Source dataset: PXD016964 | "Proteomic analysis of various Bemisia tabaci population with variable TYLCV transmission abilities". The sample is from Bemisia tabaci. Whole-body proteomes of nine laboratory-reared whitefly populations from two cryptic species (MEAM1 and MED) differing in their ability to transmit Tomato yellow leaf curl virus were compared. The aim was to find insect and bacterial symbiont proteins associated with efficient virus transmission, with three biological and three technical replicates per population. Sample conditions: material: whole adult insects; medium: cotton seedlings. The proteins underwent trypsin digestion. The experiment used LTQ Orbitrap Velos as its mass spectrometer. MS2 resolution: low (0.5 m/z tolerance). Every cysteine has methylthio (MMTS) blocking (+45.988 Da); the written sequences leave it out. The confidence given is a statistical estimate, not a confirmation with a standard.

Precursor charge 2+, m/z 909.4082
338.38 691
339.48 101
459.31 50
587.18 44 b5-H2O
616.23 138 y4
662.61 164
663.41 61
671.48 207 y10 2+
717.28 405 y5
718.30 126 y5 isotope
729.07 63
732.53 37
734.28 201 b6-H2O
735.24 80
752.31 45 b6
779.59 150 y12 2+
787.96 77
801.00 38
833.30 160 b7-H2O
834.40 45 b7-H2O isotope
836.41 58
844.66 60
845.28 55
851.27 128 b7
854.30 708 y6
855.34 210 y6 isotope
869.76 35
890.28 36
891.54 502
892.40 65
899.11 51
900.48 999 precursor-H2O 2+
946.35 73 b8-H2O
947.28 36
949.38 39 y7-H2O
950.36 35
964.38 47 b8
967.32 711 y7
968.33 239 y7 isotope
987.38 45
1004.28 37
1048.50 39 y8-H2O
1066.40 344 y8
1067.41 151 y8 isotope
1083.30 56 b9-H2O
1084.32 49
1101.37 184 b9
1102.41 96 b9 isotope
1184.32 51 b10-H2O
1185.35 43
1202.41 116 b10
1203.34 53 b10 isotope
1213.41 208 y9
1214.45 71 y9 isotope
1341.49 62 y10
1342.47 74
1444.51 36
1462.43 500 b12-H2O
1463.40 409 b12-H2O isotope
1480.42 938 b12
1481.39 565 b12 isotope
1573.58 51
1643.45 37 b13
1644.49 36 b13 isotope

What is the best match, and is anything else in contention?
EMTDQFVLHTYDYR
Match confidence: firm, 99%
Next best: n/a

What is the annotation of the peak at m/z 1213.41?
For m/z 1213.41, the assignment is y9: the last 9 residues (FVLHTYDYR), charge 1+.